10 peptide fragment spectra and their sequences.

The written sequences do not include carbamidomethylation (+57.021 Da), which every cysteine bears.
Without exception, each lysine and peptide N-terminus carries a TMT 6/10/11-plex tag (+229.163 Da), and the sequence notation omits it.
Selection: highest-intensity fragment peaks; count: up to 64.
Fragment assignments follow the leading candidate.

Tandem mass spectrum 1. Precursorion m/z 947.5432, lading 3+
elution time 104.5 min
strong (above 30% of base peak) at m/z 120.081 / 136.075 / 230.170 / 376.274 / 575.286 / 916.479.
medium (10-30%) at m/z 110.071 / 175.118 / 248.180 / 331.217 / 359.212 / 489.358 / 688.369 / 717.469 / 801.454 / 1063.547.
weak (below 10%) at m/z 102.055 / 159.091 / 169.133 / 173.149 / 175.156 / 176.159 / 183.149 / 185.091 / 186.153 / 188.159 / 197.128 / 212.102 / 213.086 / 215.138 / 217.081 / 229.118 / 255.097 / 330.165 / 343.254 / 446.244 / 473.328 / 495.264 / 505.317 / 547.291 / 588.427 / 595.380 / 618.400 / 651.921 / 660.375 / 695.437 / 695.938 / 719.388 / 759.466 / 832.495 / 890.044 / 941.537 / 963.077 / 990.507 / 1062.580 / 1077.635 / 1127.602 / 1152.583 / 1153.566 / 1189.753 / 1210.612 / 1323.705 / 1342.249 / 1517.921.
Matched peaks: 376.274: y1 +K, 489.358: y2 +L, 588.427: y3 +V, 717.469: y4 +E, 832.495: y5 +D, 1189.753: y6 +K, 595.380: y6++, 651.921: y7++ +L, 695.437: y8++ +S, 1517.921: y10 +GA, 759.466: y10++, 963.077: y13++ +FFL, 359.212: b1 +E, 446.244: b2 +S, 575.286: b3 +E, 688.369: b4 +I, 801.454: b5 +I, 916.479: b6 +D, 1063.547: b7 +F, 1210.612: b8 +F, 1323.705: b9 +L, 1062.580: b15++, 331.217: a1, 547.291: a3, 660.375: a4, 941.537: precursor-H2O+++, 217.081: internal SE, 229.118: internal ID, 330.165: internal SEI, 102.055: imm. E, 120.081: imm. F, 230.170: tag ion, 695.938: y8++ isotope
Proposed peptide: ESEIIDFFLGASLKDEVLK (prob. 0.99)
Elemental formula: C123[13C]12H217N24[15N]3O38; Protein match: Small ribosomal subunit protein uS5 (Rps2, P25444); Observed mass: 2839.608 Da

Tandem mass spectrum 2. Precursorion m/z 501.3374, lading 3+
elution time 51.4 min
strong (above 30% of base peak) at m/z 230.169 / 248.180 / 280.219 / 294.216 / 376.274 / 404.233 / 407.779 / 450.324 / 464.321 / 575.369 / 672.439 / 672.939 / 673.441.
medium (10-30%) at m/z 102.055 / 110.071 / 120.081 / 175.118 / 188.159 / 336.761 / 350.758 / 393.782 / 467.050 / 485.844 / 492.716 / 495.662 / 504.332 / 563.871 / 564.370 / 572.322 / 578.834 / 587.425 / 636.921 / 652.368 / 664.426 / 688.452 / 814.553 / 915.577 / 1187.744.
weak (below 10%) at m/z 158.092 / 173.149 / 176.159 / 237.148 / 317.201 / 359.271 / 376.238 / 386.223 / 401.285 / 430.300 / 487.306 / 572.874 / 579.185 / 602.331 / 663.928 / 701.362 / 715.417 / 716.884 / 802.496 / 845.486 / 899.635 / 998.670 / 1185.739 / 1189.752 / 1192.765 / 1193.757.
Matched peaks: 376.274: y1 +K, 504.332: y2 +Q, 575.369: y3 +A, 688.452: y4 +L, 802.496: y5 +N, 915.577: y6 +L, 587.425: b1 +K, 294.216: b1++, 350.758: b2++ +L, 814.553: b3 +N, 407.779: b3++, 464.321: b4++ +L, 998.670: b5 +A, 563.871: b6++ +Q, 487.306: y2-NH3, 495.662: precursor-NH3+++, 230.169: tag ion, 564.370: b6++ isotope
Proposed peptide: KLNLAQK (prob. 0.99)
Elemental formula: C60[13C]12H127N14[15N]3O16; Protein match: NEDD8 ultimate buster 1 (Nub1, P54729); Observed mass: 1500.990 Da

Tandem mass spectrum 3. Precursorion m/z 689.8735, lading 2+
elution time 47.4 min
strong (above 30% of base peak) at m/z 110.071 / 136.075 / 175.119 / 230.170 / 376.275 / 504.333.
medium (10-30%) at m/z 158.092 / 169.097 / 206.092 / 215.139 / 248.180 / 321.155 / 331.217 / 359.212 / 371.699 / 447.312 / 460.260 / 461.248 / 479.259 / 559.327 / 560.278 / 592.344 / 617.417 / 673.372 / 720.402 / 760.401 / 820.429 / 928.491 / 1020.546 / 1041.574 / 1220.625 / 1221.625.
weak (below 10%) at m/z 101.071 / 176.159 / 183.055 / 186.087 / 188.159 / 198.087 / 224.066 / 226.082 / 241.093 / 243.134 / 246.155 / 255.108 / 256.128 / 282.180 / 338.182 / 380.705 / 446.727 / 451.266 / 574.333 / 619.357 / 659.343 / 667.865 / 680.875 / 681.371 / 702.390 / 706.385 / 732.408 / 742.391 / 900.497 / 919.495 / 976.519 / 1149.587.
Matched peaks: 175.119: y1 +R, 338.182: y2 +Y, 451.266: y3 +I, 619.357: y5 +PA, 706.385: y6 +S, 820.429: y7 +N, 919.495: y8 +V, 1020.546: y9 +T, 359.212: b1 +E, 460.260: b2 +T, 559.327: b3 +V, 673.372: b4 +N, 760.401: b5 +S, 928.491: b7 +PA, 1041.574: b8 +I, 158.092: y1-NH3, 321.155: y2-NH3, 742.391: b5-H2O, 331.217: a1, 732.408: a5, 900.497: a7, 680.875: precursor-H2O++, 681.371: precursor-NH3++, 256.128: internal SPA, 282.180: internal PAI, 136.075: imm. Y, 230.170: tag ion
Proposed peptide: ETVNSPAIYR (prob. 0.90)
Elemental formula: C58[13C]4H100N15[15N]O19; Protein match: Probable U3 small nucleolar RNA-associated protein 11 (Utp11, Q9CZJ1); Observed mass: 1377.732 Da

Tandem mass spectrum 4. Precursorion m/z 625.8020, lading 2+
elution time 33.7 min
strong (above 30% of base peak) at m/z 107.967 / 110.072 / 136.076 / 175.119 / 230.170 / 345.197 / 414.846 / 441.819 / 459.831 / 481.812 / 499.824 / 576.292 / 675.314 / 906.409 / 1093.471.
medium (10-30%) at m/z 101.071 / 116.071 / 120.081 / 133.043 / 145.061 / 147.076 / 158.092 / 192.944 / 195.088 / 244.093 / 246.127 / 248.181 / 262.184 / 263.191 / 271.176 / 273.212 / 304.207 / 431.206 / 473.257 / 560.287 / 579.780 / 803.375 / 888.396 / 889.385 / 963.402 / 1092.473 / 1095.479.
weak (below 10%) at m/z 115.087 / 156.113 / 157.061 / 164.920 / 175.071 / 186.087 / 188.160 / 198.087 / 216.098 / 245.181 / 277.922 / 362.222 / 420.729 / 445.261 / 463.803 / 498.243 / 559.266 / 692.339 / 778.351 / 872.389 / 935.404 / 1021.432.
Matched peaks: 175.119: y1 +R, 576.292: y4 +QCL, 778.351: y6 +SD, 906.409: y7 +Q, 345.197: b1 +D, 473.257: b2 +Q, 560.287: b3 +S, 675.314: b4 +D, 803.375: b5 +Q, 963.402: b6 +C, 158.092: y1-NH3, 271.176: y2-NH3, 431.206: y3-NH3, 559.266: y4-NH3, 888.396: y7-H2O, 889.385: y7-NH3, 445.261: a2, 935.404: a6, 101.071: imm. Q, 133.043: imm. C(cam), 230.170: tag ion
Proposed peptide: DQSDQCLR (prob. 0.99)
Elemental formula: C46[13C]4H84N15[15N]O19S; Protein match: Methylcrotonoyl-CoA carboxylase subunit alpha, mitochondrial (Mccc1, Q99MR8); Observed mass: 1249.589 Da

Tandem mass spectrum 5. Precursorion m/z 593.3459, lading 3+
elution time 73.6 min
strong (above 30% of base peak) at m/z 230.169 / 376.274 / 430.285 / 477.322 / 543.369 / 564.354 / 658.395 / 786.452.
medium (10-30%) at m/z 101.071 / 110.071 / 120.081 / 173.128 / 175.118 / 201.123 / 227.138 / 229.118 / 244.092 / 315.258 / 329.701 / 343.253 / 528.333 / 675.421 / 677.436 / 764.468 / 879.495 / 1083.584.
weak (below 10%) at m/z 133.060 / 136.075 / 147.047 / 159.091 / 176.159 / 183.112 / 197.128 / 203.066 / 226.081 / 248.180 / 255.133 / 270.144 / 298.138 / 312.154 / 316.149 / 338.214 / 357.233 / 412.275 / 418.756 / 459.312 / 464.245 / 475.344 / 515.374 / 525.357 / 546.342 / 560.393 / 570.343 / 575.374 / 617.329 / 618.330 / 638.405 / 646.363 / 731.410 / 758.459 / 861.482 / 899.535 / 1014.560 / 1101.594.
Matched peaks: 376.274: y1 +K, 477.322: y2 +T, 564.354: y3 +S, 677.436: y4 +L, 764.468: y5 +S, 879.495: y6 +D, 618.330: y9++ +DQI, 343.253: b1 +I, 430.285: b2 +S, 543.369: b3 +L, 658.395: b4 +D, 786.452: b5 +Q, 899.535: b6 +I, 1014.560: b7 +D, 1101.594: b8 +S, 459.312: y2-H2O, 546.342: y3-H2O, 861.482: y6-H2O, 412.275: b2-H2O, 525.357: b3-H2O, 1083.584: b8-H2O, 315.258: a1, 515.374: a3, 758.459: a5, 173.128: internal SL-CO, 183.112: internal SL-H2O, 201.123: internal SL, 203.066: internal DS, 229.118: internal LD, 244.092: internal DQ, 298.138: internal SLD-H2O, 316.149: internal SLD, 101.071: imm. Q, 230.169: tag ion
Proposed peptide: ISLDQIDSLSTK (prob. 0.99)
Elemental formula: C72[13C]8H138N16[15N]2O26; Protein match: DNA primase large subunit (Prim2, P33610); Observed mass: 1777.016 Da

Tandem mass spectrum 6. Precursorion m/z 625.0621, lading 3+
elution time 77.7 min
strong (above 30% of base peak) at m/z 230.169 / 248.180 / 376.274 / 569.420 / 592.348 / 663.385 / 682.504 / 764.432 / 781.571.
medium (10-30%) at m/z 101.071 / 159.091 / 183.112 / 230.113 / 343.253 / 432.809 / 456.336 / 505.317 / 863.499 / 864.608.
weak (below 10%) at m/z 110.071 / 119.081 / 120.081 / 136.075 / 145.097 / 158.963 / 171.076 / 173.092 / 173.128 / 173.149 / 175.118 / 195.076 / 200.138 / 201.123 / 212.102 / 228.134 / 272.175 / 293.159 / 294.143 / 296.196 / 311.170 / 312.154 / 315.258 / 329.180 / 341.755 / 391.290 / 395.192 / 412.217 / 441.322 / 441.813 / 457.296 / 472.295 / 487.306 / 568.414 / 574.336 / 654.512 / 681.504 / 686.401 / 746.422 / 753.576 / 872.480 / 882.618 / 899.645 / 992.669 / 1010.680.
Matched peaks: 376.274: y1 +K, 505.317: y2 +E, 592.348: y3 +S, 663.385: y4 +A, 764.432: y5 +T, 863.499: y6 +V, 343.253: b1 +L, 456.336: b2 +I, 569.420: b3 +L, 682.504: b4 +L, 781.571: b5 +V, 882.618: b6 +T, 1010.680: b7 +Q, 487.306: y2-H2O, 574.336: y3-H2O, 746.422: y5-H2O, 864.608: b6-H2O, 992.669: b7-H2O, 315.258: a1, 654.512: a4, 753.576: a5, 145.097: internal TA-CO, 173.092: internal TA, 173.128: internal VT-CO, 183.112: internal VT-H2O, 200.138: internal QV-CO, 201.123: internal VT, 212.102: internal TQ-H2O, 228.134: internal QV, 230.113: internal TQ, 311.170: internal VTQ-H2O, 329.180: internal VTQ, 101.071: imm. Q, 230.169: tag ion
Proposed peptide: LILLVTQVTASEK (prob. 0.99)
Elemental formula: C80[13C]8H155N17[15N]2O24; Protein match: WD repeat-containing protein 43 (Wdr43, Q6ZQL4); Observed mass: 1872.164 Da

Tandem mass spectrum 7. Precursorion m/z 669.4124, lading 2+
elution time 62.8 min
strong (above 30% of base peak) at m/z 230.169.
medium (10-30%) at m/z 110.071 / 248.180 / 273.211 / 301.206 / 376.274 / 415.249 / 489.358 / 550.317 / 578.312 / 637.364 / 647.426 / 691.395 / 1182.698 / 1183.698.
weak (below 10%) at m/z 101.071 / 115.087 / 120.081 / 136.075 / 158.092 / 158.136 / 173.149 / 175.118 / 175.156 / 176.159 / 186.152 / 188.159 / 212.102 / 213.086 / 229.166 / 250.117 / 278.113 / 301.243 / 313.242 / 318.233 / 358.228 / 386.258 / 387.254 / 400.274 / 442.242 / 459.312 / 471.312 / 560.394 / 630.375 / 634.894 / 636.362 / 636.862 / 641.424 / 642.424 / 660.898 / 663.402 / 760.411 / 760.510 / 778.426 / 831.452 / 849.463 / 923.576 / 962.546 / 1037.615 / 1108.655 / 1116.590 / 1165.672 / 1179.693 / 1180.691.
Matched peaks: 376.274: y1 +K, 489.358: y2 +L, 560.394: y3 +A, 647.426: y4 +S, 760.510: y5 +I, 923.576: y6 +Y, 1037.615: y7 +N, 301.206: b1 +A, 415.249: b2 +N, 578.312: b3 +Y, 691.395: b4 +I, 778.426: b5 +S, 849.463: b6 +A, 962.546: b7 +L, 760.411: b5-H2O, 831.452: b6-H2O, 273.211: a1, 387.254: a2, 550.317: a3, 663.402: a4, 660.898: precursor-NH3++, 250.117: internal NY-CO, 278.113: internal NY, 136.075: imm. Y, 230.169: tag ion
Proposed peptide: ANYISALK (prob. 0.99)
Elemental formula: C56[13C]8H106N12[15N]2O16; Protein match: Protein ELYS (Ahctf1, Q8CJF7); Observed mass: 1336.810 Da

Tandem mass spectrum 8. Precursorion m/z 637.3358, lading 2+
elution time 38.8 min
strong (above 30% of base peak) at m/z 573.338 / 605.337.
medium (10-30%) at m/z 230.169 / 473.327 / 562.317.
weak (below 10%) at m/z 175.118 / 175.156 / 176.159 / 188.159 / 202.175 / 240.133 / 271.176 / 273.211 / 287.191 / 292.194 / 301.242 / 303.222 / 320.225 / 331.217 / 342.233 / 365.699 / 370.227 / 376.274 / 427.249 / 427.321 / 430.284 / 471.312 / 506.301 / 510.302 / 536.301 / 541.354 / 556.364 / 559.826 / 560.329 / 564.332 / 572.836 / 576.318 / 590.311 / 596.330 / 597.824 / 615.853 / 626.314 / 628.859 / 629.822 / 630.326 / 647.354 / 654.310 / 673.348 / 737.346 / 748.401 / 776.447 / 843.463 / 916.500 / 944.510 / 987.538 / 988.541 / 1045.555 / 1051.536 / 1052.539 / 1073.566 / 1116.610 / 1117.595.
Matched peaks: 376.274: y1 +K, 473.327: y2 +P, 287.191: b1 +G, 654.310: b4 +M[Oxidation]GY, 556.364: y3-CH4SO, 776.447: y5-CH4SO, 370.227: b2-CH4SO, 427.249: b3-CH4SO, 590.311: b4-CH4SO, 737.346: b5-CH4SO, 626.314: a4, 605.337: precursor-CH4SO++, 230.169: tag ion
Proposed peptide: GM[Oxidation]GYM[Oxidation]PK (prob. 0.90)
Elemental formula: C50[13C]8H94N10[15N]2O15S2; Observed mass: 1272.657 Da

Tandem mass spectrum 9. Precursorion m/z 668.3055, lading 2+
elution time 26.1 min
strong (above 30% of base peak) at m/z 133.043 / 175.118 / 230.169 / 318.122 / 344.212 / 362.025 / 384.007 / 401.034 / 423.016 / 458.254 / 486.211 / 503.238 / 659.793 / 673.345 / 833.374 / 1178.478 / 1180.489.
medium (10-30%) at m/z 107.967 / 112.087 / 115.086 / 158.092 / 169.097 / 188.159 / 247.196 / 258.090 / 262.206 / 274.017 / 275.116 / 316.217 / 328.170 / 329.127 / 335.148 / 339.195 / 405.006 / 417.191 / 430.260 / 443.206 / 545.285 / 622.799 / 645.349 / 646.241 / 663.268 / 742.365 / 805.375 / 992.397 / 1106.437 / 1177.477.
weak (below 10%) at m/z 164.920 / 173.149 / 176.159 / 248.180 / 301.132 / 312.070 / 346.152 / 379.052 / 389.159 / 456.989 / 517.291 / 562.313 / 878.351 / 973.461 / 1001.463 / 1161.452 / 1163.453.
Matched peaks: 175.118: y1 +R, 335.148: y2 +C, 503.238: y4 +PA, 663.268: y5 +C, 878.351: y7 +SQ, 992.397: y8 +N, 344.212: b1 +N, 458.254: b2 +N, 545.285: b3 +S, 673.345: b4 +Q, 833.374: b5 +C, 1001.463: b7 +PA, 158.092: y1-NH3, 318.122: y2-NH3, 389.159: y3-NH3, 486.211: y4-NH3, 646.241: y5-NH3, 316.217: a1, 430.260: a2, 517.291: a3, 645.349: a4, 805.375: a5, 659.793: precursor-NH3++, 329.127: internal CPA, 112.087: imm. R-NH3, 133.043: imm. C(cam), 230.169: tag ion
Proposed peptide: NNSQCPACR (prob. 0.99)
Elemental formula: C48[13C]4H87N18[15N]O18S2; Protein match: ORC ubiquitin ligase 1 (Obi1, Q8K2Y0); Observed mass: 1334.596 Da

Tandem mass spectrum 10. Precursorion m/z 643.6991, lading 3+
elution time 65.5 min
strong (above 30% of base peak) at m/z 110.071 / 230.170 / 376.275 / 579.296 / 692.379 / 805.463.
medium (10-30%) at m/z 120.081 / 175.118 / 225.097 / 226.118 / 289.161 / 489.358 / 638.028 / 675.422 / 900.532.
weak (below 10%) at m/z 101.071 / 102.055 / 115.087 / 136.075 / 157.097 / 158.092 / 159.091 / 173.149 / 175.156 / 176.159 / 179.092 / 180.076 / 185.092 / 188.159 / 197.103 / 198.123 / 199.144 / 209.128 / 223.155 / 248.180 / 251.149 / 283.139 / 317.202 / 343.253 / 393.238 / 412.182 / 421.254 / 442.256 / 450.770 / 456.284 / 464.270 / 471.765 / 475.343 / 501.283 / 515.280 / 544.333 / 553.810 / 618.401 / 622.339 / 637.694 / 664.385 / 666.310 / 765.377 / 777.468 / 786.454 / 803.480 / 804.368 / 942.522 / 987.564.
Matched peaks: 376.275: y1 +K, 489.358: y2 +L, 618.401: y3 +E, 675.422: y4 +G, 803.480: y5 +Q, 900.532: y6 +P, 450.770: y6++, 987.564: y7 +S, 317.202: b1 +S, 464.270: b2 +F, 579.296: b3 +D, 692.379: b4 +L, 805.463: b5 +I, 942.522: b6 +H, 471.765: b6++, 515.280: b7++ +S, 786.454: y5-NH3, 393.238: y5-H2O++, 442.256: y6-NH3++, 553.810: y8-H2O++, 664.385: a4, 777.468: a5, 637.694: precursor-H2O+++, 638.028: precursor-NH3+++, 157.097: internal SP-CO, 185.092: internal SP, 197.103: internal HS-CO, 198.123: internal PQ-CO, 223.155: internal IH-CO, 225.097: internal HS, 226.118: internal PQ, 251.149: internal IH, 283.139: internal PQG, 412.182: internal PQGE, 101.071: imm. Q, 102.055: imm. E, 110.071: imm. H, 120.081: imm. F, 230.170: tag ion
Proposed peptide: SFDLIHSPQGELK (prob. 0.99)
Elemental formula: C82[13C]8H143N19[15N]2O25; Protein match: WD repeat-containing protein 3 (Wdr3, Q8BHB4); Observed mass: 1928.075 Da

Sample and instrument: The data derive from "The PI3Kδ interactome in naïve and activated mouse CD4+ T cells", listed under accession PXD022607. Sample from Mus musculus. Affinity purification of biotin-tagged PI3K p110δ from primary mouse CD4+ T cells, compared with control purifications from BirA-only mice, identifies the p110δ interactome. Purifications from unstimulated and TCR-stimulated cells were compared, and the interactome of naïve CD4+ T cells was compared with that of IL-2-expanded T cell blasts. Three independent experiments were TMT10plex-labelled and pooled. Recorded for this sample: material: CD4+ T cell blasts; extract: streptavidin affinity purification; mixed: p110δ-AviTag vs control pull-down, unstimulated vs TCR-stimulated. Proteolysis: trypsin. Spectra were recorded on Q Exactive Plus using HCD fragmentation.